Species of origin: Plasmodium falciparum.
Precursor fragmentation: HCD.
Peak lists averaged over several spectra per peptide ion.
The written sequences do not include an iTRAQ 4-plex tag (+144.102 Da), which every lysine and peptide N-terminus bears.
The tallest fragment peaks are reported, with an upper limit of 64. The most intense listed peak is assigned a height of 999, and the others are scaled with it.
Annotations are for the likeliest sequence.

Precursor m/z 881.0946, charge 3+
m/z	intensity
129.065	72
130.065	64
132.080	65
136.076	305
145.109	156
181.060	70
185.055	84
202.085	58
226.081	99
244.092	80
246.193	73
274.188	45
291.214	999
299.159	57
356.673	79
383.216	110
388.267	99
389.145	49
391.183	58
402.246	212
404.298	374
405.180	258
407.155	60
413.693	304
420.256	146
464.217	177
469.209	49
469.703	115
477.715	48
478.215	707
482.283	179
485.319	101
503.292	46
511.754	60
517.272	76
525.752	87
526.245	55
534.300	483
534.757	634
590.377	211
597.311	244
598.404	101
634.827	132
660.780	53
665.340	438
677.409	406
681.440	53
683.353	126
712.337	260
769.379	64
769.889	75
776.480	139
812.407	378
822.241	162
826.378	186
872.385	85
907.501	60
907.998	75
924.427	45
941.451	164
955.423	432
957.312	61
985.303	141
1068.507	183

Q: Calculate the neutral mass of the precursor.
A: M = (m/z − 1.00728) × 3 = 2640.262 Da.

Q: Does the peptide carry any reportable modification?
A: No, none.

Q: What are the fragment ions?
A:
- immonium Y, 136.076
- cleaved tag, 145.109
- internal NE-H2O, 226.081
- internal NE, 244.092
- y1-NH3, 274.188
- y1, 291.214
- b4++, 299.159
- b5++, 356.673
- b2, 383.216
- internal NEY-H2O, 389.145
- y2-H2O, 402.246
- b6-NH3++, 405.180
- internal NEY, 407.155
- b6++, 413.693
- y2, 420.256
- b7-H2O++, 469.209
- b7-NH3++, 469.703
- b7++, 478.215
- b3, 482.283
- y3-NH3, 517.272
- b8-H2O++, 525.752
- b8-NH3++, 526.245
- y3, 534.300
- b8++, 534.757
- b4, 597.311
- y4, 665.340
- b5, 712.337
- b12++, 769.379
- b12++ isotope, 769.889
- y5, 812.407
- b6, 826.378
- y6-NH3, 924.427
- y6, 941.451
- b7, 955.423
- b8, 1068.507

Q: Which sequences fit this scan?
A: THVDDNELIINEYEFMNEK
Match confidence: 0.99

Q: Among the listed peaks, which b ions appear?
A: b2, b3, b4, b5, b6, b7, b8 and b12.